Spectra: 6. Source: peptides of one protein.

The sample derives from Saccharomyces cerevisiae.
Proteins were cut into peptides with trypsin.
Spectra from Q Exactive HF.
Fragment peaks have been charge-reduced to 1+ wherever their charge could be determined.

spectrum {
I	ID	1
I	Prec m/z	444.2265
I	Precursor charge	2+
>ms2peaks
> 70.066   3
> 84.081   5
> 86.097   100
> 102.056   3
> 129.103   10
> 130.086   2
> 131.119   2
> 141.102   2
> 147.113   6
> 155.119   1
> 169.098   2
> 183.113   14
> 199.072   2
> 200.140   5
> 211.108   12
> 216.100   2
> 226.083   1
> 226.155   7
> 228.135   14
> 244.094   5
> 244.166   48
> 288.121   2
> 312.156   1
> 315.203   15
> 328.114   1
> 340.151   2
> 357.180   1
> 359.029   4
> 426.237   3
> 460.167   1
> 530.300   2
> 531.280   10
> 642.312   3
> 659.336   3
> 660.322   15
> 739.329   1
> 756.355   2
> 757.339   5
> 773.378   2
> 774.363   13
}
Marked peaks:
Imm-P 70.07
Imm-K-NH3 84.08
Imm-L/I 86.10
Imm-E 102.06
y1-H2O 129.10
y1-NH3 130.09
AP-CO internal 141.10
y1 147.11
AP internal 169.10
a2 200.14
b2-NH3 211.11
NE-CO internal 216.10
NE-H2O internal 226.08
y2-H2O 226.16
b2 228.14
NE internal 244.09
y2 244.17
SQ[Deamidated]A internal 288.12
y3 315.20
b3-NH3 340.15
b3 357.18
y4-H2O 426.24
NESQ[Deamidated] internal 460.17
y5 531.28
y6-H2O 642.31
y6 660.32
y7-H2O 756.36
y7-NH3 757.34
y7 774.36
Sequences that fit:
1) LNESQ[Deamidated]APK	fairly high, 95%

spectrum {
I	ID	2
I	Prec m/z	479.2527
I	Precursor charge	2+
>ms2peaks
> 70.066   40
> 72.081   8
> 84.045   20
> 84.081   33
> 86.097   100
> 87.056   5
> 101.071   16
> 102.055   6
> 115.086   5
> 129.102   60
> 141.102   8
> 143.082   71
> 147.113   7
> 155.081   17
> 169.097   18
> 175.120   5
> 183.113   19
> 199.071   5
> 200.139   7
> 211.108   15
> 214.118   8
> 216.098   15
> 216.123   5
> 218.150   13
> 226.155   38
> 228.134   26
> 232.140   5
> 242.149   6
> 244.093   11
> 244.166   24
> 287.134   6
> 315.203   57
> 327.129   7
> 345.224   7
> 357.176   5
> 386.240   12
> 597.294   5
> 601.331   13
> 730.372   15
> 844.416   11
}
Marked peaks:
Imm-P 70.07
Imm-E-H2O 84.05
Imm-K-NH3 84.08
Imm-L/I 86.10
Imm-N 87.06
Imm-Q 101.07
Imm-E 102.06
AP-CO internal 141.10
AP internal 169.10
a2 200.14
b2-NH3 211.11
SQ internal 216.10
y2 218.15
PK internal 226.16
b2 228.13
NE internal 244.09
SQA internal 287.13
y3 315.20
b3 357.18
y4 386.24
y6 601.33
y7 730.37
y8 844.42
Sequences that fit:
1) LNESQAPKA	high, 99%

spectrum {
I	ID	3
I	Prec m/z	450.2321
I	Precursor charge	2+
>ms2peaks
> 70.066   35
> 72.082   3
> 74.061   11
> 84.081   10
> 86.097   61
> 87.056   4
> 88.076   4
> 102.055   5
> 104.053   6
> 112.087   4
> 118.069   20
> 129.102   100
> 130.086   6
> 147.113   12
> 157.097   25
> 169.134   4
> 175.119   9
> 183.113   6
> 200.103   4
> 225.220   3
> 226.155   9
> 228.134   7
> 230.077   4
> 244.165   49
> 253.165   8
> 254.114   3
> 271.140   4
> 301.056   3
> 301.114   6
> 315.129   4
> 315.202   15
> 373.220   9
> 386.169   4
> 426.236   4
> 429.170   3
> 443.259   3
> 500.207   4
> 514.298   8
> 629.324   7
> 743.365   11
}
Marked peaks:
Imm-P 70.07
Imm-K-NH3 84.08
Imm-L/I 86.10
Imm-N 87.06
a1 129.10
y1-NH3 130.09
y1 147.11
b1 157.10
AQ internal 200.10
y2-H2O 226.16
ND internal 230.08
y2 244.17
b2-NH3 254.11
b2 271.14
NDA internal 301.11
DAQ internal 315.13
y3 315.20
b3 386.17
y4-NH3 426.24
NDAQ internal 429.17
y4 443.26
y5 514.30
y6 629.32
y7 743.37
Sequences that fit:
1) [Carbamyl]-LNDAQAPK	fairly high, 90%

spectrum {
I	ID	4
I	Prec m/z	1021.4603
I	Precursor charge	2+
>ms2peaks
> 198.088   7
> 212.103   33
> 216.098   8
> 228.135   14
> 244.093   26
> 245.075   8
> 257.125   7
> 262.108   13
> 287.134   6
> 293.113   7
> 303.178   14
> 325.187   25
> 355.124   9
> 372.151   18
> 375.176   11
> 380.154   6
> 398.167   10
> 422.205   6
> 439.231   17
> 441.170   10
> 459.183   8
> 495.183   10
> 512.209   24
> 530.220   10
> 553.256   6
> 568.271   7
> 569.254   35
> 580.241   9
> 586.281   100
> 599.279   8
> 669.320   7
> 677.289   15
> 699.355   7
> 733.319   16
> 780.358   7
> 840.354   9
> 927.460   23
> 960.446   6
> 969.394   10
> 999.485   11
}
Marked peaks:
PN internal 212.10
a2 216.10
LN internal 228.14
b2 244.09
y2-NH3 245.08
QQ internal 257.13
QSA internal 287.13
YE internal 293.11
PNL internal 325.19
b3-NH3 355.12
b3 372.15
PNLN internal 439.23
b4-H2O 441.17
b4 459.18
b5-H2O 512.21
b5 530.22
y5-H2O 568.27
y5-NH3 569.25
y5 586.28
y6-CH4SO 669.32
b6 677.29
y6 733.32
b7 840.35
y8 960.45
b8 969.39
Sequences that fit:
1) DQQSAFYEILNM[Oxidation]PNLNE	high, 99%

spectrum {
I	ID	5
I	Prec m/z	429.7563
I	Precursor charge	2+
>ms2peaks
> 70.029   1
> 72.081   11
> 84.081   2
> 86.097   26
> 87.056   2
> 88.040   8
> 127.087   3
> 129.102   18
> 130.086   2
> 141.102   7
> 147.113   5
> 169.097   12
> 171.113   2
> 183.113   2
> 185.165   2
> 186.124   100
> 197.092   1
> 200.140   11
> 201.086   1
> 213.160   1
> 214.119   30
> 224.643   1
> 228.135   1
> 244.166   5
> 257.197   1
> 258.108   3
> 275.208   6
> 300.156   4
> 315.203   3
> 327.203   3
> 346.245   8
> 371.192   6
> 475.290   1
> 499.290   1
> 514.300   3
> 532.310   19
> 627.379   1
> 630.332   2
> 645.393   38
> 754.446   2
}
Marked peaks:
Imm-V 72.08
Imm-K-NH3 84.08
Imm-L/I 86.10
a1 87.06
y1-H2O 129.10
y1-NH3 130.09
y1 147.11
LG internal 171.11
VL-CO internal 185.17
a2 186.12
b2-NH3 197.09
AK internal 200.14
EA internal 201.09
VL internal 213.16
b2 214.12
y2-H2O 257.20
GEA internal 258.11
y2 275.21
LGE internal 300.16
b3 327.20
y3 346.25
LGEA internal 371.19
y4 475.29
y5-H2O 514.30
y5 532.31
y6-H2O 627.38
y6 645.39
Sequences that fit:
1) NVLGEAKK	high, 99%

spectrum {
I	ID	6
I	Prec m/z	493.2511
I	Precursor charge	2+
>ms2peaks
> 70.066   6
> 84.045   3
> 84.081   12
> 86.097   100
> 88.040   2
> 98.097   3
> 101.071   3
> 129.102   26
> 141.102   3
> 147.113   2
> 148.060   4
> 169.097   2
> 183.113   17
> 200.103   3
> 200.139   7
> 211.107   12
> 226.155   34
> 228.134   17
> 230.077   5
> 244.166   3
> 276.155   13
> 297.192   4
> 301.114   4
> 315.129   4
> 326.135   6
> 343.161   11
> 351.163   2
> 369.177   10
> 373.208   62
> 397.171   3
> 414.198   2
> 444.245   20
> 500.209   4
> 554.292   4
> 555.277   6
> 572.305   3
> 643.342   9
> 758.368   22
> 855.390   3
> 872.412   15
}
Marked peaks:
Imm-P 70.07
Imm-E-H2O 84.05
Imm-K-NH3 84.08
Imm-L/I 86.10
Imm-D 88.04
Imm-Q 101.07
AP-CO internal 141.10
y1 148.06
AP internal 169.10
AQ internal 200.10
a2 200.14
b2-NH3 211.11
PK internal 226.16
b2 228.13
ND internal 230.08
y2 276.16
APK internal 297.19
NDA internal 301.11
DAQ internal 315.13
b3-NH3 326.14
b3 343.16
y3 373.21
b4-NH3 397.17
b4 414.20
y4 444.25
y5-H2O 554.29
y5-NH3 555.28
y5 572.31
y6 643.34
y7 758.37
y8-NH3 855.39
y8 872.41
Sequences that fit:
1) LNDAQAPKE	high, 99%

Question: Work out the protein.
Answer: Immunoglobulin G-binding protein A (spa, P38507, Staphylococcus aureus).

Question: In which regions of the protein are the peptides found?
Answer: DQQSAFYEILNMPNLNE (103-119), NVLGEAKK (138-145), LNESQAPK (146-153), LNESQAPKA (146-154), LNDAQAPK (262-269), LNDAQAPKE (320-328).

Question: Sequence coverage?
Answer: Coverage by residue: 51 of 508 (10%).